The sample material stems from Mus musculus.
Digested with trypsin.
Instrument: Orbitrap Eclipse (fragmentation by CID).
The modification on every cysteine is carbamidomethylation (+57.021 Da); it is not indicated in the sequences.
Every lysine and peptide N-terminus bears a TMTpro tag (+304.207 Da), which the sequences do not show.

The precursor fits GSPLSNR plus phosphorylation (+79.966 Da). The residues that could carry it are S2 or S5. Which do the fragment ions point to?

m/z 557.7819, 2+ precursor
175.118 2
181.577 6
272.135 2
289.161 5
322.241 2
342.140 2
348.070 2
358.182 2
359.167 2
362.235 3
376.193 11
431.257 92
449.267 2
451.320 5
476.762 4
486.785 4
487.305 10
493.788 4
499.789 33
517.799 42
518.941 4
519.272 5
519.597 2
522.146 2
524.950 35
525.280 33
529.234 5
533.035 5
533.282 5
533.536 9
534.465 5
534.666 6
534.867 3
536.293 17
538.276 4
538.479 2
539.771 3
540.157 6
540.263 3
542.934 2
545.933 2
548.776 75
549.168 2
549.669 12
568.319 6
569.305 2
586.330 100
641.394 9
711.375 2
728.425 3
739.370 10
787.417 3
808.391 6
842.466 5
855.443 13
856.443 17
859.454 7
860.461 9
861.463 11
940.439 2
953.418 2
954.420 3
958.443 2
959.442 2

y3 at 376.193, y5 at 586.330 and b4 at 739.370: consistent with S2, not with S5. The modification is located at S2, i.e. GS[+79.9663]PLSNR.

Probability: 0.99
Fragment ions: 175.118 y1; 272.135 y2-NH3; 289.161 y2; 358.182 y3-H2O; 359.167 y3-NH3; 362.235 b1; 376.193 y3; 431.257 b2-H3PO4; 529.234 b2; 548.776 parent-H2O^2; 568.319 y5-H2O; 569.305 y5-NH3; 586.330 y5; 641.394 b4-H3PO4; 711.375 a4; 728.425 b5-H3PO4; 739.370 b4; 808.391 b5-H2O; 842.466 b6-H3PO4; 940.439 b6